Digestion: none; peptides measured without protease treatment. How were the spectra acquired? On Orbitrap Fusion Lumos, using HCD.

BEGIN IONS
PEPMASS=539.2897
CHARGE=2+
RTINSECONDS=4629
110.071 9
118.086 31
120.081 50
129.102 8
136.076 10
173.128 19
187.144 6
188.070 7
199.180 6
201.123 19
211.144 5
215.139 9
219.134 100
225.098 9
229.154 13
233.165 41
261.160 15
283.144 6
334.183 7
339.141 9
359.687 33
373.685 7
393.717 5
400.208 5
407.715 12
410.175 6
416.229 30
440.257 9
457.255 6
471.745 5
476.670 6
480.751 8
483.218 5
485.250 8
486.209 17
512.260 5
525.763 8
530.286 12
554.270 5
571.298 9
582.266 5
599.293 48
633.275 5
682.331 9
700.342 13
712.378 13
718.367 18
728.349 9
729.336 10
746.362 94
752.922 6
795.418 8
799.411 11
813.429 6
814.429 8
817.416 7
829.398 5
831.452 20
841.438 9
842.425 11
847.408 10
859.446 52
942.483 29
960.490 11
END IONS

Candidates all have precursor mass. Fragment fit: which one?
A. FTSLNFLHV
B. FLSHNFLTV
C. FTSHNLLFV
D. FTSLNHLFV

B, FLSHNFLTV. Ion types: b and y; matched: 3 for A, 11 for B, 5 for C and 5 for D.

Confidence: very strong
Marked peaks: y1 at 118.086, y2 at 219.134, y7 at 817.416, b2 at 261.160, b4 at 485.250, b5 at 599.293, b6 at 746.362, b6^2+ at 373.685, b7 at 859.446, b8 at 960.490, b8^2+ at 480.751, y2-H2O at 201.123, y6-H2O at 712.378, y7-H2O at 799.411, y7-H2O^2+ at 400.208, b5-NH3 at 582.266, b6-H2O at 728.349, b6-NH3 at 729.336, b7-H2O at 841.438, b7-NH3 at 842.425, b8-H2O at 942.483, b8-H2O^2+ at 471.745, a2 at 233.165, a4 at 457.255, a5 at 571.298, a6 at 718.367, a7 at 831.452, precursor-H2O^2+ at 530.286, internal-LT-CO at 187.144, internal-LT at 215.139, internal-SH at 225.098, internal-SHN at 339.141, internal-SHNF at 486.209, internal-HNFL at 512.260, imm(H) at 110.071, imm(F) at 120.081